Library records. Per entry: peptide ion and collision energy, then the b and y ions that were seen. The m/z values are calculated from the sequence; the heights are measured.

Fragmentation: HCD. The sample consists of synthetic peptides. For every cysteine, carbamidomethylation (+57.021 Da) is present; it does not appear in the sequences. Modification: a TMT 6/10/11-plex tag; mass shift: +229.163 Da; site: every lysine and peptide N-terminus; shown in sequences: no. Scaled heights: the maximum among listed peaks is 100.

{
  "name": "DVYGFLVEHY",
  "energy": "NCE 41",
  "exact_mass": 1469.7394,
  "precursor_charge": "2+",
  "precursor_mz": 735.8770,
  "peaks": [[319.140, 28, "y2"], [345.197, 31, "b1"], [444.266, 27, "b2"], [448.183, 3, "y3"], [607.329, 23, "b3"], [664.350, 77, "b4"], [811.419, 100, "b5"], [924.503, 48, "b6"], [1023.571, 10, "b7"], [1152.614, 5, "b8"]]
}

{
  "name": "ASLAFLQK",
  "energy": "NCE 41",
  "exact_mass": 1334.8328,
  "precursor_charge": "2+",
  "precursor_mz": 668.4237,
  "peaks": [[301.207, 44, "b1"], [376.276, 52, "y1"], [388.239, 69, "b2"], [501.323, 61, "b3"], [504.334, 46, "y2"], [572.361, 100, "b4"], [617.418, 34, "y3"], [719.429, 70, "b5"], [764.487, 30, "y4"], [832.513, 26, "b6"], [835.524, 22, "y5"], [948.608, 7, "y6"], [960.572, 11, "b7"], [1035.640, 13, "y7"]]
}

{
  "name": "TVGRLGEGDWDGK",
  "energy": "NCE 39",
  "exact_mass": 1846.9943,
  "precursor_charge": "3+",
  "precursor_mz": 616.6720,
  "peaks": [[322.208, 13, "b4^2"], [331.218, 17, "b1"], [376.276, 12, "y1"], [378.750, 1, "b5^2"], [407.261, 3, "b6^2"], [430.286, 12, "b2"], [433.297, 100, "y2"], [471.782, 13, "b7^2"], [487.308, 6, "b3"], [500.293, 3, "b8^2"], [548.324, 31, "y3"], [557.806, 78, "b9^2"], [643.409, 1, "b4"], [650.846, 2, "b10^2"], [708.359, 31, "b11^2"], [709.865, 3, "y11^2"], [734.403, 28, "y4"], [736.870, 2, "b12^2"], [759.399, 4, "y12^2"], [849.430, 2, "y5"], [906.452, 7, "y6"], [942.557, 1, "b7"], [1092.516, 3, "y8"], [1114.605, 4, "b9"], [1205.600, 2, "y9"]]
}